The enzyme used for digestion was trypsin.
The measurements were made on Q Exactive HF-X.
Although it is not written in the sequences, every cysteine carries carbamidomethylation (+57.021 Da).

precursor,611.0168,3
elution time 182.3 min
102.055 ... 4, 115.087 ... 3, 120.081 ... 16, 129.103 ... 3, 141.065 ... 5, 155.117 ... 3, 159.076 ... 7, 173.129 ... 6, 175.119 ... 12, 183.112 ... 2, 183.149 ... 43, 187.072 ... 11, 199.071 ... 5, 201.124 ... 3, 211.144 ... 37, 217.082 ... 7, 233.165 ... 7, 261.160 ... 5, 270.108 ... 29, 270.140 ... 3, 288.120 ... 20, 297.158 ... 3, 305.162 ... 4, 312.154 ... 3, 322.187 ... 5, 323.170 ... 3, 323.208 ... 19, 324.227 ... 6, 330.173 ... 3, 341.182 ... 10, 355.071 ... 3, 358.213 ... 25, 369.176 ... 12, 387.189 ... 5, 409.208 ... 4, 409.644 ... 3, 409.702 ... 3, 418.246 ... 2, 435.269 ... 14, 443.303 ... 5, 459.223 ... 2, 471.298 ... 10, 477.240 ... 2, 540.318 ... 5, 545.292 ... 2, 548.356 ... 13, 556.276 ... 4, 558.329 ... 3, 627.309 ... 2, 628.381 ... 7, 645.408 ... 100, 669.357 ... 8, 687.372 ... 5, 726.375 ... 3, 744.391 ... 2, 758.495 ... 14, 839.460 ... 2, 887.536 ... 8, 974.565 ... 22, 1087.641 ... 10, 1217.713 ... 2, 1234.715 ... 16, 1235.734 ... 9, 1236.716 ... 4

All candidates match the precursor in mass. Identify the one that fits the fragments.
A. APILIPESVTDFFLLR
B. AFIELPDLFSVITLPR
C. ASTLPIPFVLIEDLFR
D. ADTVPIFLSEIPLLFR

(D)

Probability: 0.99
Matched peaks: 102.055 immonium E | 120.081 immonium F | 159.076 a2 | 173.129 internal TV-CO | 175.119 y1 | 183.112 internal TV-H2O | 183.149 internal PI-CO | 187.072 b2 | 199.071 internal DT-H2O | 201.124 internal TV | 211.144 internal PI | 217.082 internal DT | 233.165 internal IF-CO | 261.160 internal IF | 270.108 b3-H2O | 288.120 b3 | 305.162 y2-NH3 | 322.187 y2 | 323.208 y5^2+ | 324.227 internal IPL | 358.213 internal PIF | 369.176 b4-H2O | 387.189 b4 | 418.246 y3-NH3 | 435.269 y3 | 471.298 internal PIFL | 548.356 y4 | 558.329 internal PIFLS | 628.381 y5-NH3 | 645.408 y5 | 687.372 internal PIFLSE | 744.391 b7 | 758.495 y6 | 839.460 b8-H2O | 887.536 y7 | 974.565 y8 | 1234.715 y10